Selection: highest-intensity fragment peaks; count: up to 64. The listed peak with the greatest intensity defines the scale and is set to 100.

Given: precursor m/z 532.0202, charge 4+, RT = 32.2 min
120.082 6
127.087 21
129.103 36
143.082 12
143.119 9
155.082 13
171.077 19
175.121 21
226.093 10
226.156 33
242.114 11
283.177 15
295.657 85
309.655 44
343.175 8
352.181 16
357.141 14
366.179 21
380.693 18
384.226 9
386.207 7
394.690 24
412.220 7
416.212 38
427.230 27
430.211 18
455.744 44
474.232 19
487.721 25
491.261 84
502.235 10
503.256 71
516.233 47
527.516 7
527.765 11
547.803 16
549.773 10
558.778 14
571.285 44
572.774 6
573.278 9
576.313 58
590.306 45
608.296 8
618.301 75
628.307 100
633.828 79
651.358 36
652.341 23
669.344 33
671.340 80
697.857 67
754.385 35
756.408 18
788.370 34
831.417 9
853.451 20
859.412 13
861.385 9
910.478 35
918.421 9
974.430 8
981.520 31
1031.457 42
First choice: NPEKIDRMC(cam)ALFTDLSSK
Certainty: 60%
Measured neutral mass: 2124.052 Da
Ions assigned: 120.082 -> Imm-F, 129.103 -> y1-H2O, 427.230 -> b7++, 455.744 -> y8++, 491.261 -> y9++, 527.516 -> precursor-H2O++++, 527.765 -> precursor-NH3++++, 571.285 -> y10++, 572.774 -> b9++, 573.278 -> b9++ isotope, 608.296 -> b10++, 853.451 -> b7, 910.478 -> y8, 981.520 -> y9

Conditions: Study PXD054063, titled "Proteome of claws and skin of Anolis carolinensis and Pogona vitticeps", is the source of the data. The study covers Anolis carolinensis and Pogona vitticeps. Conditions of this sample: material: back skin. Cleaved with trypsin. The mass spectrometer used was Orbitrap Exploris 480, with HCD as the fragmentation method.